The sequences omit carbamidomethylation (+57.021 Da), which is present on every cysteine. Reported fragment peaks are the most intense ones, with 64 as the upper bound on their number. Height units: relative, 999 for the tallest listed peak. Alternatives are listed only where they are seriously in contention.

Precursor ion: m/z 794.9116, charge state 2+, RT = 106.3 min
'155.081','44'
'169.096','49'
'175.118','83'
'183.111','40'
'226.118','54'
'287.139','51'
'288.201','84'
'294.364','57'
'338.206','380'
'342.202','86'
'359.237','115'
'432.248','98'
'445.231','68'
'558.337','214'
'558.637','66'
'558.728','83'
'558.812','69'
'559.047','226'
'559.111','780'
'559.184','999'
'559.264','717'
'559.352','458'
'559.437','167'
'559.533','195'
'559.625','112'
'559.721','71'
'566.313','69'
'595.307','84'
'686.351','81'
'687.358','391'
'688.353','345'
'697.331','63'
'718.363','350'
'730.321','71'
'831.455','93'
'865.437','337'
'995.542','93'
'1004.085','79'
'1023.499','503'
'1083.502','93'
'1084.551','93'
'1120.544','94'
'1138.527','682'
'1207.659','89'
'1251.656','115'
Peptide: [Gln->pyro-Glu]-QILLDGTFCQAALR
Chance of being right: 0.99
Modifications: cyclisation to pyroglutamate on the N-terminus
Monoisotopic mass: 1587.8079 Da
Bond coverage: 9 of 13
Taxon: Homo sapiens
Measured neutral mass: 1587.809 Da
Order not fixed by the main ion series: Q1-L3, G6-T7, Q10-A11
Peak labels: 175.118 (y1) | 288.201 (y2) | 338.206 (b3) | 342.202 (internal LLD) | 359.237 (y3) | 558.337 (y5) | 566.313 (b5) | 718.363 (y6) | 865.437 (y7) | 1023.499 (y9) | 1138.527 (y10)

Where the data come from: organism=Homo sapiens. Fragmented using HCD.